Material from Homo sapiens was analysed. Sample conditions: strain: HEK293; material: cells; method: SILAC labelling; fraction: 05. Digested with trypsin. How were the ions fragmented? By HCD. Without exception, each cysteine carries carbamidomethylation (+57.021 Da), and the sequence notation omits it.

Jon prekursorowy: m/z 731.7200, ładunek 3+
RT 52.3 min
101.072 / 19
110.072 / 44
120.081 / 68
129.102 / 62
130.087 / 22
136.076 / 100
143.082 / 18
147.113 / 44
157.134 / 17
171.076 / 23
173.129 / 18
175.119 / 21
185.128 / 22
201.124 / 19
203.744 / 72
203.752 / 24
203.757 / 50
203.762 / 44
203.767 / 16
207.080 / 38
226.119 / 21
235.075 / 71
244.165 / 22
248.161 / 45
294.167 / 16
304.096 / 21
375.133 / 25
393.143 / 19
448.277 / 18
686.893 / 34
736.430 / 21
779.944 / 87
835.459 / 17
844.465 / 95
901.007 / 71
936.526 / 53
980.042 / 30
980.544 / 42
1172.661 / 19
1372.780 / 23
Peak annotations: {"147.113": "y1 +K", "248.161": "y2 +T", "448.277": "y4 +SI", "1172.661": "y11", "1372.780": "y13 +TV", "686.893": "y13^2+", "736.430": "y14^2+ +V", "779.944": "y15^2+ +S", "844.465": "y16^2+ +E", "901.007": "y17^2+ +L", "936.526": "y18^2+ +A", "980.042": "y19^2+ +S", "235.075": "b2 +M[+15.9949]S", "393.143": "b4 +SA", "129.102": "y1-H2O", "130.087": "y1-NH3", "835.459": "y16-H2O^2+", "171.076": "b2-CH4SO", "304.096": "b3-H2O", "375.133": "b4-H2O", "207.080": "a2", "157.134": "int. AL-CO", "173.129": "int. VT-CO", "185.128": "int. AL", "201.124": "int. VT", "980.544": "y19^2+ isotope"}
Best hit: M[+15.9949]SSALESVTVSDRPLGVSITK
Assignment confidence: 0.99
Modifications: oxidation on M1
Formula: C92H161N25O34S
Monoisotopic mass: 2192.1358 Da
Mass error: +1.1 ppm
Explained intensity: 64%
Taxon: Homo sapiens
Neutral mass: 2192.138 Da
Residues whose order the peaks leave open: M1-S2, T9-V10, S11-V17, S18-I19